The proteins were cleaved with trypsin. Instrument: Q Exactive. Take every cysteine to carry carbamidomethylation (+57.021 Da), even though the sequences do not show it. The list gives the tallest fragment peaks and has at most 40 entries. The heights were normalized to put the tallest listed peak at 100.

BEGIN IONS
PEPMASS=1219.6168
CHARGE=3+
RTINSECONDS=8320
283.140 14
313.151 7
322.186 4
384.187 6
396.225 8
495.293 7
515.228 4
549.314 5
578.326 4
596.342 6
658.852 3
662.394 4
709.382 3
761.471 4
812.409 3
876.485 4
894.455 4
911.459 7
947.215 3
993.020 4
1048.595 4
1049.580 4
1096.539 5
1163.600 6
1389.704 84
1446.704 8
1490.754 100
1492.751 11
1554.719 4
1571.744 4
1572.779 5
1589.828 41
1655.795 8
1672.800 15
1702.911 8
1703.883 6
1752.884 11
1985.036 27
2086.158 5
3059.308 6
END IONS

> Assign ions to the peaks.
y(2) at 322.186, y(4) at 549.314, y(5) at 662.394, y(6) at 761.471, y(7) at 876.485, y(9) at 1048.595, y(10) at 1163.600, y(12) at 1389.704, y(13) at 1490.754, y(14) at 1589.828, y(15) at 1702.911, y(18) at 1985.036, y(18)^2+ at 993.020, b(5) at 515.228, b(8) at 812.409, b(9) at 911.459, b(11) at 1096.539, b(16) at 1571.744, b(17) at 1672.800, y(14)-NH3 at 1572.779, b(9)-NH3 at 894.455, b(16)-NH3 at 1554.719, b(17)-NH3 at 1655.795, int. PNA at 283.140, int. PNT at 313.151, int. TPNA at 384.187, int. PNAL at 396.225, int. PNALV at 495.293, int. PNALVT at 596.342

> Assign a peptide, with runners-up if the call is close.
AMPNTPSLVNAGMTSVTPNALVTPEDTADVLNIFR
Estimated confidence: almost certain, 99%

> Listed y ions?
y2, y4, y5, y6, y7, y9, y10, y12, y13, y14, y15 and y18.

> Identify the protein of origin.
Pyrroline-5-carboxylate reductase (proC, A0A0F6AXK4, Salmonella typhimurium), residues 118 to 152; the same sequence is also encoded elsewhere (other genes: 3).

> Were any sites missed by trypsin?
No missed sites.

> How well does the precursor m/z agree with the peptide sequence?
m/z (calc) = 1219.6148; error = +1.6 ppm.